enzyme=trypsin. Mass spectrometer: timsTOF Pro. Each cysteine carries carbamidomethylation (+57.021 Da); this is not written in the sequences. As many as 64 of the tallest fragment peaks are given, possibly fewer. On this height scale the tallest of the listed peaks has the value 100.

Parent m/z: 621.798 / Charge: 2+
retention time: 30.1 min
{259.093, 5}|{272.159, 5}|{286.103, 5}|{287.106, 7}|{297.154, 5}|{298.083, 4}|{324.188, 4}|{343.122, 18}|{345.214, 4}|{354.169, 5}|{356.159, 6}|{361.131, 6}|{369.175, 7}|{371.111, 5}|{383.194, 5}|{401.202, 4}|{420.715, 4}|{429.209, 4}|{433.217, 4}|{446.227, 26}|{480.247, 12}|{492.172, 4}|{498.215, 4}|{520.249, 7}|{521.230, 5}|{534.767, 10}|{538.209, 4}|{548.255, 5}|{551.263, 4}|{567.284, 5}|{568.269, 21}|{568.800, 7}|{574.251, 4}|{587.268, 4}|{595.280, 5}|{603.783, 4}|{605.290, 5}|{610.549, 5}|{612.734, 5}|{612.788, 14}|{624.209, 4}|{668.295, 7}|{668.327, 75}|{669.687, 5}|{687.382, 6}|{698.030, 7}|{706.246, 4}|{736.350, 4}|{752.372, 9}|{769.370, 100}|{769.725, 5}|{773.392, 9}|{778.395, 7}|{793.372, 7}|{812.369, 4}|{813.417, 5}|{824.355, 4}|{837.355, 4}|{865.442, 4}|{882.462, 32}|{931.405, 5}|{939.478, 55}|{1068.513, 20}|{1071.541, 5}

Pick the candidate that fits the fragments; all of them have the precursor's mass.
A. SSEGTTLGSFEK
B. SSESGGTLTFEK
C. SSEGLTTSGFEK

Answer: C

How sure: 99%
Assigned peaks: 769.370: y7, 668.327: y6, 939.478: y9, 882.462: y8, 1068.513: y10, 343.122: b4-18, 612.788: prec-18^2, 480.247: y4, 534.767: y10^2, 361.131: b4, 567.284: y5, 272.159: int GLT, 286.103: b3-18, 401.202: int EGLT, 433.217: y8-17^2, 865.442: y8-17